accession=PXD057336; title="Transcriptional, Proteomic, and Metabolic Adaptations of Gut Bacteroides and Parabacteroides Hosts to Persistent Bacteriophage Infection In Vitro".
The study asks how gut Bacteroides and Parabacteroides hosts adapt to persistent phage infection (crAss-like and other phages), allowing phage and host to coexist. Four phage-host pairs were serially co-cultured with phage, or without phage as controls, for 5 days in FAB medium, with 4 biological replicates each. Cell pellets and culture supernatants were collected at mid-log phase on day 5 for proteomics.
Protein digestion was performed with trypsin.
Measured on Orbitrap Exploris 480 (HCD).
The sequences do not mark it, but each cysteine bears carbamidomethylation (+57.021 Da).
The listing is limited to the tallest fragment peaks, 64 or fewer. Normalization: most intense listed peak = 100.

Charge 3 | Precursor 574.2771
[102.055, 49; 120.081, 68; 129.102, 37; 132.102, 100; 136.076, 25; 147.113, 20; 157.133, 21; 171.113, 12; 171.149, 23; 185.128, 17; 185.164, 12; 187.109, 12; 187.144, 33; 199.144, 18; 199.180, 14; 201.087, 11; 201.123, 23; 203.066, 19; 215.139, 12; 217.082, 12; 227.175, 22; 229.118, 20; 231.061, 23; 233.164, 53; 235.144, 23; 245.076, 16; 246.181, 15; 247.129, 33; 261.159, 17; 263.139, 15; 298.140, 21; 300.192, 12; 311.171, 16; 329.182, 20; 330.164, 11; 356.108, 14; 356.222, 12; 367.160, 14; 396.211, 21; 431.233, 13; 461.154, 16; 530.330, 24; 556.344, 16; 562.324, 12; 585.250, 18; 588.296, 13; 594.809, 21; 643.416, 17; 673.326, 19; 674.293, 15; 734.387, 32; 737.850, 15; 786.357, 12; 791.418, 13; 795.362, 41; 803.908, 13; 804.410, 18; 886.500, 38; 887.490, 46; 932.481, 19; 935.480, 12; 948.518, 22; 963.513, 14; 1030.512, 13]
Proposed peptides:
1. DDSDKLKLDSVEEDL (0.90)
PTMs: none
Calculated mass: 1719.8051 Da
Precursor error: +2.6 ppm
Bonds covered: 6 of 14
Precursor neutral mass: 1719.809 Da
Peak annotations: 102.055 Imm-E | 132.102 y1 | 203.066 a2 | 229.118 y2-H2O | 231.061 b2 | 247.129 y2 | 673.326 b12++ | 674.293 b6 | 737.850 b13++ | 786.357 b14-H2O++ | 795.362 b14++ | 1030.512 b9